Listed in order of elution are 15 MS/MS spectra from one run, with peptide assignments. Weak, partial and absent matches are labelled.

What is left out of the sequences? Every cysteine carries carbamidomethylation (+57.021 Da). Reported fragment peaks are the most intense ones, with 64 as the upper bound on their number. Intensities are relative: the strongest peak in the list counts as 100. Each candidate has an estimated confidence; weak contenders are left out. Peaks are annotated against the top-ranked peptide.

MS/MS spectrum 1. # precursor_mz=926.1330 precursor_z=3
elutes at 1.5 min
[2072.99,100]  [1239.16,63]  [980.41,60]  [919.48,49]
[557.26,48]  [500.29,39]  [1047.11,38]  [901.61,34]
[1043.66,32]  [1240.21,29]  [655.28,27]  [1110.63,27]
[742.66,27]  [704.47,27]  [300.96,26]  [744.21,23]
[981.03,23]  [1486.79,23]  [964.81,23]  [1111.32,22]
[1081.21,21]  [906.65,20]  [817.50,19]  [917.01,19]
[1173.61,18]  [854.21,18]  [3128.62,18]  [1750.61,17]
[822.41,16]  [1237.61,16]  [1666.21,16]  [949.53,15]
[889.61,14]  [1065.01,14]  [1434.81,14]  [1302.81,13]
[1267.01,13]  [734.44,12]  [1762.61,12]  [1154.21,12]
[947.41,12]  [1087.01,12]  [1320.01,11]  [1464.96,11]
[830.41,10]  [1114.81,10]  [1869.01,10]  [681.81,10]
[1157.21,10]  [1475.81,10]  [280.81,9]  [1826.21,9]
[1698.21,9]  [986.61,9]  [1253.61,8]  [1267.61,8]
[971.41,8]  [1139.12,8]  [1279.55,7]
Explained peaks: 300.96 = y3; 500.29 = y5; 557.26 = y6; 655.28 = b7; 704.47 = y7; 744.21 = b15++; 817.50 = y8; 971.41 = b20-H2O++; 980.41 = b20++; 1110.63 = b22++; 1139.12 = b23++; 1173.61 = y23-H2O++; 1237.61 = y24-H2O++; 1267.01 = b26++; 1302.81 = b13; 1486.79 = b15; 2072.99 = b21
Candidate: VAGGQEIGMACDLAISSDLAIFGQAGPK
How sure: fairly confident

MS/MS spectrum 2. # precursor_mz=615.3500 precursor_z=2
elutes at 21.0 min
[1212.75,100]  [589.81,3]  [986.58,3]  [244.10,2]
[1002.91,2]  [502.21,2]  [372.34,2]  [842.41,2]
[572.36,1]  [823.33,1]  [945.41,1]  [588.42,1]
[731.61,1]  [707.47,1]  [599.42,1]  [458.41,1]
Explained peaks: 244.10 = y2; 372.34 = y3; 572.36 = y5; 986.58 = b10
Candidate: QVGTSGQTVKPK
How sure: fairly confident

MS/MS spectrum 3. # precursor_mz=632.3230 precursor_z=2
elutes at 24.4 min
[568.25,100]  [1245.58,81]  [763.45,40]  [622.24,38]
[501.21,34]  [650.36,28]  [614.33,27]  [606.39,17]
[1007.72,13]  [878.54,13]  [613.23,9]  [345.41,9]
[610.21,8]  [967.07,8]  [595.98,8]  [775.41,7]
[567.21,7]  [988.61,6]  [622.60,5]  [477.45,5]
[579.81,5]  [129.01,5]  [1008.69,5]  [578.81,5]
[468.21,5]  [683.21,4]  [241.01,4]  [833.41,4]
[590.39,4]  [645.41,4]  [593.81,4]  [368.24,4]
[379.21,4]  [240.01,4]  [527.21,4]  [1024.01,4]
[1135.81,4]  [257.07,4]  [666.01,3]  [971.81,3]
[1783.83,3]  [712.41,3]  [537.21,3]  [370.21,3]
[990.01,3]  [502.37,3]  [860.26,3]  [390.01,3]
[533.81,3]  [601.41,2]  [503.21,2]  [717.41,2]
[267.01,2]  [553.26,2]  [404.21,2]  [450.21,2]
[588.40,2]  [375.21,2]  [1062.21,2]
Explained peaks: 240.01 = b2-NH3; 257.07 = b2; 368.24 = b3-H2O; 501.21 = b4; 502.37 = b4 isotope; 553.26 = y4; 568.25 = y9++; 614.33 = b5; 650.36 = y5; 763.45 = y6; 878.54 = y7; 988.61 = b8; 1007.72 = y8; 1008.69 = y8 isotope
Candidate: KKEDLPYNTR
How sure: confident

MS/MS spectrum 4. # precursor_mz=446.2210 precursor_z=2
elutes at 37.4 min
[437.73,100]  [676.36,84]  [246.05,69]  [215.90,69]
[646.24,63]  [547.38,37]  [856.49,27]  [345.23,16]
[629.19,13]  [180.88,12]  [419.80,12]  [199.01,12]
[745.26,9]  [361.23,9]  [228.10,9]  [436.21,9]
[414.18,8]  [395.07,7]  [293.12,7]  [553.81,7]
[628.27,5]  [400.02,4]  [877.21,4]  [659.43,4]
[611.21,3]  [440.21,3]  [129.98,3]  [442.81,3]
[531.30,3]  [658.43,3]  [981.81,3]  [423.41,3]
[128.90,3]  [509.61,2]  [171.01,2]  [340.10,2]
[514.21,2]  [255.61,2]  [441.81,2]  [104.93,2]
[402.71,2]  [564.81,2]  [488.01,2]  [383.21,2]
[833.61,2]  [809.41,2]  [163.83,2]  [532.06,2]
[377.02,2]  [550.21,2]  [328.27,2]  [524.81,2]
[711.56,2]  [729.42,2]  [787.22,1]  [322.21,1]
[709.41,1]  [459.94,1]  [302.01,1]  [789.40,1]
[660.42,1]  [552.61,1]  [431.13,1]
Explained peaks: 129.98 = y1-NH3; 199.01 = b2-NH3; 215.90 = b2; 228.10 = y2-H2O; 246.05 = y2; 345.23 = b3; 361.23 = y3; 402.71 = y6++; 514.21 = b4-NH3; 531.30 = b4; 547.38 = y4; 628.27 = b5-H2O; 629.19 = b5-NH3; 646.24 = b5; 658.43 = y5-H2O; 659.43 = y5-NH3; 660.42 = y5-NH3 isotope; 676.36 = y5; 745.26 = b6
Candidate: SQEWDVK
How sure: confident

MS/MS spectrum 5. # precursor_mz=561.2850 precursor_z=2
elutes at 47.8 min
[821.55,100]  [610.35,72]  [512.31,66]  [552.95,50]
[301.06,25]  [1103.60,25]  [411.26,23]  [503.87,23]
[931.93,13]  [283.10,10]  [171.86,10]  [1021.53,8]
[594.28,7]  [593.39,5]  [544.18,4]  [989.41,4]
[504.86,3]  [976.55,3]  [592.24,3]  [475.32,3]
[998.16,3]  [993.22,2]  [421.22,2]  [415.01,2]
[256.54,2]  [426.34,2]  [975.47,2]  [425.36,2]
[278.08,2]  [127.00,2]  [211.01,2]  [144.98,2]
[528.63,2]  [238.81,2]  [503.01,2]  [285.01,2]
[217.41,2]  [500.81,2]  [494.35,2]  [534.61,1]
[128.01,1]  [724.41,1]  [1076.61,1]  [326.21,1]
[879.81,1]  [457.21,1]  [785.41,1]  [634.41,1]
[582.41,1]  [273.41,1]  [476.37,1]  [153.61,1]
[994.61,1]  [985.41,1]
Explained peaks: 283.10 = b3-H2O; 301.06 = b3; 411.26 = y7++; 415.01 = y3; 475.32 = y8++; 503.87 = y9++; 512.31 = y4; 592.24 = b6-H2O; 594.28 = y5-NH3; 610.35 = b6; 821.55 = y7; 975.47 = b9; 989.41 = y9-NH3
Candidate: DGQPIVPHMK
How sure: confident

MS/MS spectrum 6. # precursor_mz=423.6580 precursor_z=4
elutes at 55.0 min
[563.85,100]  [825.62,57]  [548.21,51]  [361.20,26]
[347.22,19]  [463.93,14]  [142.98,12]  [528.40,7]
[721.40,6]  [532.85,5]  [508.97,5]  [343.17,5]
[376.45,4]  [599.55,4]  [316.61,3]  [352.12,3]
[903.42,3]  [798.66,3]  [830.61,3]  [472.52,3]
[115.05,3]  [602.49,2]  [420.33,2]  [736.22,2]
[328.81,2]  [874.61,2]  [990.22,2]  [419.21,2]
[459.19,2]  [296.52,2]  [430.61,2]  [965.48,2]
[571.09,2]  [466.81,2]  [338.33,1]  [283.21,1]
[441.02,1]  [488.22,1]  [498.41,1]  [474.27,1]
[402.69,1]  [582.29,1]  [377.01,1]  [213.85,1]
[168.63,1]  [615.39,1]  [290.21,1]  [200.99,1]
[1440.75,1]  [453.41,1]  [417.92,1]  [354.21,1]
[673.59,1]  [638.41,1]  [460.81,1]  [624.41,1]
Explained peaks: none made
Candidate: unknown

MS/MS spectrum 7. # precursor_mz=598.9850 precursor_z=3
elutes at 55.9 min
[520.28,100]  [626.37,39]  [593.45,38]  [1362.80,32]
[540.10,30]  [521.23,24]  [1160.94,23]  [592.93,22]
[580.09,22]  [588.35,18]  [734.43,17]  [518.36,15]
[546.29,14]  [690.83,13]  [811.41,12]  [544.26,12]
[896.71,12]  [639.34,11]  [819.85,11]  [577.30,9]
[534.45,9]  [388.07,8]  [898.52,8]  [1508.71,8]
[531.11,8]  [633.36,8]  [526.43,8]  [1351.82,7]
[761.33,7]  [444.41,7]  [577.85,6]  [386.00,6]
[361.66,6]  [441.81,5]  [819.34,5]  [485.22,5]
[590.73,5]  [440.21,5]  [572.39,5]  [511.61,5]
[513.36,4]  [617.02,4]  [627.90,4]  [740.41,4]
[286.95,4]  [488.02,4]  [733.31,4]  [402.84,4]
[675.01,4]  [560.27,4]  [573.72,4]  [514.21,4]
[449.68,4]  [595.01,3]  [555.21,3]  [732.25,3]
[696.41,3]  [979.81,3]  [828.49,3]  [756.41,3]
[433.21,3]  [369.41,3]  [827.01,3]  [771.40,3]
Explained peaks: 513.36 = y8++; 518.36 = y4; 544.26 = b5; 546.29 = y13+++; 577.85 = y9++; 593.45 = precursor-H2O+++; 626.37 = y10++; 633.36 = y5; 639.34 = b11++; 690.83 = y11++; 734.43 = y6; 761.33 = b13++; 898.52 = b8; 1508.71 = y12
Candidate: SAQKEPEKYTDMIVR
How sure: confident

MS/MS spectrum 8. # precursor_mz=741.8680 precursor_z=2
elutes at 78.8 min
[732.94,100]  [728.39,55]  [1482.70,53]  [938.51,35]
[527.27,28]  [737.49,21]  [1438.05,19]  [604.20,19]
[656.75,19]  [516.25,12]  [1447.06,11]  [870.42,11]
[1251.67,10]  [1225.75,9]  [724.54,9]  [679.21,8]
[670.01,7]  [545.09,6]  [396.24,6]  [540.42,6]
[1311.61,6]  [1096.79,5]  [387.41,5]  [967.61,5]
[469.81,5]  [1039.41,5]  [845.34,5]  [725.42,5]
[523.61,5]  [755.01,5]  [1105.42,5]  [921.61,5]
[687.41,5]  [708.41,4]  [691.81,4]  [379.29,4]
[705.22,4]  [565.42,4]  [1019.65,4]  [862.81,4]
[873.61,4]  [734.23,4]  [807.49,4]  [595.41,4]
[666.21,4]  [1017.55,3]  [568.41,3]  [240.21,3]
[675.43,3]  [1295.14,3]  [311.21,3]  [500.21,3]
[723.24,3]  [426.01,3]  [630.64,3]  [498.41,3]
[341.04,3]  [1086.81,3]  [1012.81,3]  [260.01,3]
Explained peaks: 240.21 = b3-H2O; 379.29 = y3; 387.41 = b4; 469.81 = y8++; 498.41 = y4-H2O; 516.25 = y4; 527.27 = b6-H2O; 656.75 = y12++; 728.39 = y6; 732.94 = precursor-H2O++; 737.49 = b8-H2O; 921.61 = y8-NH3; 938.51 = y8; 967.61 = b10; 1096.79 = y10; 1225.75 = y11; 1251.67 = b12
Candidate: GLSEGTPIPDHFGR
How sure: confident

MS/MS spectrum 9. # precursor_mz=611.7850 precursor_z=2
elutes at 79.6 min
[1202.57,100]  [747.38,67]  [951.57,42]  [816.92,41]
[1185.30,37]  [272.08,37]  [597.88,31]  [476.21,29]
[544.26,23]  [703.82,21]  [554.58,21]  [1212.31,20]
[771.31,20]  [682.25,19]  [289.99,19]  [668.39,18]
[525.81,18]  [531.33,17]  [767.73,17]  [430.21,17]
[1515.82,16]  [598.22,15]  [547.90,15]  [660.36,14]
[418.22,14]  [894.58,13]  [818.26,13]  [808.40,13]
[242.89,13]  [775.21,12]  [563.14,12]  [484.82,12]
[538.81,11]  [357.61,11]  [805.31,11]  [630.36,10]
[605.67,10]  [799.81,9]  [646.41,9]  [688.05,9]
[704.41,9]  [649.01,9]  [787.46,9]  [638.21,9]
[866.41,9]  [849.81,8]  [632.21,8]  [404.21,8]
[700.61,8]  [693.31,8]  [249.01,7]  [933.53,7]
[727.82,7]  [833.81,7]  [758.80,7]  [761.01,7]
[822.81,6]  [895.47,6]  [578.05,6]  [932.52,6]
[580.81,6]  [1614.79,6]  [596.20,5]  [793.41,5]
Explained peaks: 272.08 = b3; 418.22 = y3; 476.21 = b5; 525.81 = y9++; 531.33 = y4; 554.58 = y10++; 563.14 = b6; 660.36 = y5; 747.38 = y6; 787.46 = b8-H2O; 805.31 = b8; 894.58 = y7; 895.47 = y7 isotope; 951.57 = y8
Candidate: DGVGFSEIQDR
How sure: confident

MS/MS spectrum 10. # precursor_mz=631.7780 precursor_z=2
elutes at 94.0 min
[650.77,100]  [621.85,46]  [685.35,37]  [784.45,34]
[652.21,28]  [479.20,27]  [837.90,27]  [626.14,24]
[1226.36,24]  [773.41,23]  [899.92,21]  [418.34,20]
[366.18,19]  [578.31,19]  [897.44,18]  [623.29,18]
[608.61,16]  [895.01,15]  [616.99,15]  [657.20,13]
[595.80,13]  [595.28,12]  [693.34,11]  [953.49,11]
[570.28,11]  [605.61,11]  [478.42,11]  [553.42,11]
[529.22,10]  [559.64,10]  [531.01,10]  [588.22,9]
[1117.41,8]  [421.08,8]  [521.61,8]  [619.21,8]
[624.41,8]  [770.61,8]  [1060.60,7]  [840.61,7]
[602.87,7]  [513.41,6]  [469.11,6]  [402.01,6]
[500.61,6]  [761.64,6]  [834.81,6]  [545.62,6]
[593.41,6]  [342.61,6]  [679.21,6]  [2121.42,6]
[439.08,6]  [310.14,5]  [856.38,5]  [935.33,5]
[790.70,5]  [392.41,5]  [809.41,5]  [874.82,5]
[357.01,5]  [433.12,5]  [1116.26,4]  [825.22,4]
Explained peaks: 310.14 = y2; 366.18 = b3; 479.20 = b4; 531.01 = y8++; 570.28 = y4; 578.31 = b5; 588.22 = y9++; 685.35 = y5; 693.34 = b6; 784.45 = y6; 897.44 = y7; 935.33 = b8-H2O; 953.49 = b8; 1060.60 = y8
Candidate: SDYLVDMEYK
How sure: confident

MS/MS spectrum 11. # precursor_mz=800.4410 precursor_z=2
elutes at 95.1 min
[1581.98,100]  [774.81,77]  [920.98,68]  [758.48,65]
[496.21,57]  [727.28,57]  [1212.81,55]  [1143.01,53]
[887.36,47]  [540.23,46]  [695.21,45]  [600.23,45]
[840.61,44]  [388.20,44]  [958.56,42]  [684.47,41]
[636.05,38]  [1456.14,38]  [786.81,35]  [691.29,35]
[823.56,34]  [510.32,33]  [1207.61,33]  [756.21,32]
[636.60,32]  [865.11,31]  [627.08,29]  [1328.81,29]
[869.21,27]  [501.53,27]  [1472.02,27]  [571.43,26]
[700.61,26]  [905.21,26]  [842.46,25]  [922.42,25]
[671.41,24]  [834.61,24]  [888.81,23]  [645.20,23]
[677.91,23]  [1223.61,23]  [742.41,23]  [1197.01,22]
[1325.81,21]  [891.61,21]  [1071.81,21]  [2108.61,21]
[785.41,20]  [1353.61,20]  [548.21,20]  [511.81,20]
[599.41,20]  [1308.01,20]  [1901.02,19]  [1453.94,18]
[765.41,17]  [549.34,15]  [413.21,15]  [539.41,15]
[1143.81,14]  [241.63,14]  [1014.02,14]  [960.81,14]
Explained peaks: 388.20 = y3; 501.53 = y4; 627.08 = y11-H2O++; 636.05 = y11++; 700.61 = y12++; 758.48 = y6; 842.46 = b8; 887.36 = y7; 958.56 = y8; 1071.81 = y9; 1143.01 = y10; 1212.81 = b11; 1325.81 = b12; 1453.94 = b13
Candidate: SLEQALAEQELLKK
How sure: confident

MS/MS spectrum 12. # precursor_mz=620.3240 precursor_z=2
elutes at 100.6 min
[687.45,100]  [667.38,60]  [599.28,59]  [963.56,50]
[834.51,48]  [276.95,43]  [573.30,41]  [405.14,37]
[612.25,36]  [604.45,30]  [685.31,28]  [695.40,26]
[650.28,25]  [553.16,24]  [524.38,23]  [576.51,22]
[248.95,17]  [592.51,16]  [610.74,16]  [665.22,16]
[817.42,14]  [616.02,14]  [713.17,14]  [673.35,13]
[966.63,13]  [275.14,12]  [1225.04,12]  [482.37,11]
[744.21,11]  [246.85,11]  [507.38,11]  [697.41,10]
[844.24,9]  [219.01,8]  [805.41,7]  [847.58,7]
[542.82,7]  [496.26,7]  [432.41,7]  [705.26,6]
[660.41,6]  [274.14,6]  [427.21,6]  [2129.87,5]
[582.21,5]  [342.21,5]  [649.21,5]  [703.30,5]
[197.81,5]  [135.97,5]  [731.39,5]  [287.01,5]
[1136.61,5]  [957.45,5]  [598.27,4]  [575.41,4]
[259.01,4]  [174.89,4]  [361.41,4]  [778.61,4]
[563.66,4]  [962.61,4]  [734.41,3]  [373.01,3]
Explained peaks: 135.97 = imm Y; 259.01 = b2-H2O; 274.14 = y2; 276.95 = b2; 405.14 = y3; 482.37 = y8++; 553.16 = b4; 573.30 = y5; 612.25 = precursor-NH3++; 649.21 = b5-H2O; 650.28 = b5-NH3; 667.38 = b5; 687.45 = y6; 817.42 = b7-H2O or y7-NH3; 834.51 = y7; 963.56 = y8; 966.63 = b8
Candidate: LYEFNPAMVR
How sure: confident

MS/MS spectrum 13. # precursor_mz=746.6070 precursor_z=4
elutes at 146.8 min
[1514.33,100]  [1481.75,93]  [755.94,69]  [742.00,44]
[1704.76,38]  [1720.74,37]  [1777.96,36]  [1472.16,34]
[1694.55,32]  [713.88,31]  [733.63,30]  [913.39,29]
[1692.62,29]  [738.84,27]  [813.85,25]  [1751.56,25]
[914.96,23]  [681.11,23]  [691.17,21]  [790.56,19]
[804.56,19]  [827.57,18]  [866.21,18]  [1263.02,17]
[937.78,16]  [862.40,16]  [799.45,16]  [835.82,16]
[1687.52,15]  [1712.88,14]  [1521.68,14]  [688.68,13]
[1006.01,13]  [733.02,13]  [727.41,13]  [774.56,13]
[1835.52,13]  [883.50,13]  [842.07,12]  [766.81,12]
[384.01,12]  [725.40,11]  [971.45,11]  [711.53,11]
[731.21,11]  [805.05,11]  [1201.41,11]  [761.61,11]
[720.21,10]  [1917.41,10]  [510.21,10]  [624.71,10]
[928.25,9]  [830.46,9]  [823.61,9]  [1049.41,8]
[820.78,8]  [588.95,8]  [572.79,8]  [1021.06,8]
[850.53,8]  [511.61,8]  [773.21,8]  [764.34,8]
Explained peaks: none made
Candidate: unidentified

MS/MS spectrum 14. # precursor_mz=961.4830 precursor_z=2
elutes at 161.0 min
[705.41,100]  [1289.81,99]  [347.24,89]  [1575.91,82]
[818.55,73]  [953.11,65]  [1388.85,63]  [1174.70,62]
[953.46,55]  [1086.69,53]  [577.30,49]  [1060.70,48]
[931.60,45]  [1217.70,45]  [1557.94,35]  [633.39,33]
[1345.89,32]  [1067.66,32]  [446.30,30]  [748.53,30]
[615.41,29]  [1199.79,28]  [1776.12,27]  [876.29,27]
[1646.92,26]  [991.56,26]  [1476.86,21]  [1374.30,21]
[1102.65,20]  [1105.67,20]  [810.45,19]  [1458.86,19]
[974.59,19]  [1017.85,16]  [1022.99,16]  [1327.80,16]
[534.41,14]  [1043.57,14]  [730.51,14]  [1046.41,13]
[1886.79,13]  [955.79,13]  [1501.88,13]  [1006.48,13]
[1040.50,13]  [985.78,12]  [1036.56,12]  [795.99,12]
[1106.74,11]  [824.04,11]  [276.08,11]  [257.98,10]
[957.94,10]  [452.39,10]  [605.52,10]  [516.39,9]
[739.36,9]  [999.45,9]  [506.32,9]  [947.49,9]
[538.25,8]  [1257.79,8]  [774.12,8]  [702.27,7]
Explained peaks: 347.24 = y3; 446.30 = y4; 506.32 = a5; 516.39 = b5-H2O; 534.41 = b5; 577.30 = y5; 605.52 = a6; 615.41 = b6-H2O; 633.39 = b6; 705.41 = y6; 730.51 = b7-H2O; 748.53 = b7; 818.55 = y7; 931.60 = y8; 953.46 = precursor-NH3++; 974.59 = b9-NH3; 991.56 = b9; 1043.57 = y9-NH3; 1060.70 = y9; 1086.69 = b10-H2O; 1174.70 = y10; 1199.79 = b11-H2O; 1217.70 = b11; 1289.81 = y11; 1327.80 = b12-H2O; 1345.89 = b12; 1388.85 = y12; 1458.86 = b13-H2O; 1476.86 = b13; 1501.88 = y13; 1557.94 = b14-H2O; 1575.91 = b14; 1646.92 = b15
Candidate: LGYSLVDNEIIQMVAEK
How sure: confident

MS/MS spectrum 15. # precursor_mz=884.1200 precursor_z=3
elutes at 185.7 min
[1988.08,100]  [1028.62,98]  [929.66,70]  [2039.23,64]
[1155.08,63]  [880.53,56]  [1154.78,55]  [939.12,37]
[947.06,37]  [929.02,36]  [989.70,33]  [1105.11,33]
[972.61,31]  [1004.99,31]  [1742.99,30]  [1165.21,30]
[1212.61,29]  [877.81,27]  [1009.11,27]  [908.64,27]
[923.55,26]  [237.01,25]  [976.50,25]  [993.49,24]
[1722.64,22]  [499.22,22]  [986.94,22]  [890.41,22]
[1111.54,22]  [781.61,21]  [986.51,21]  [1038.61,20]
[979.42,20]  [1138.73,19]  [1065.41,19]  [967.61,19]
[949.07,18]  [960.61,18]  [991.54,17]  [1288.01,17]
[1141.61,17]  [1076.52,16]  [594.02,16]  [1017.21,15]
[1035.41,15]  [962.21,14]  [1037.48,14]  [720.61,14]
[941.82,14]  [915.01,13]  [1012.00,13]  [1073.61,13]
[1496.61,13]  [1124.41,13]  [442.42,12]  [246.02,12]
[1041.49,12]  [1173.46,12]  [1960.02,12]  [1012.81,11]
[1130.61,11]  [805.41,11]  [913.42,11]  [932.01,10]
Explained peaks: 246.02 = y2; 442.42 = y4; 499.22 = y5; 890.41 = b16++; 986.51 = y9; 1076.52 = b19++; 1105.11 = b20++; 1155.08 = b21++; 1212.61 = y22++; 2039.23 = b18
Candidate: ILPCAAYLEGEYGINNLFIGVPVK
How sure: doubtful

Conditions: Source organism: Desulfonema magnum str. Montpellier. Sample conditions: material: cells; medium: p-cresol; extract: whole-cell lysate, in-solution tryptic digest (shotgun). Proteins were digested with trypsin. MS instrument: Bruker Daltonics amaZon series. Expect fragment mass errors of up to 0.5 m/z.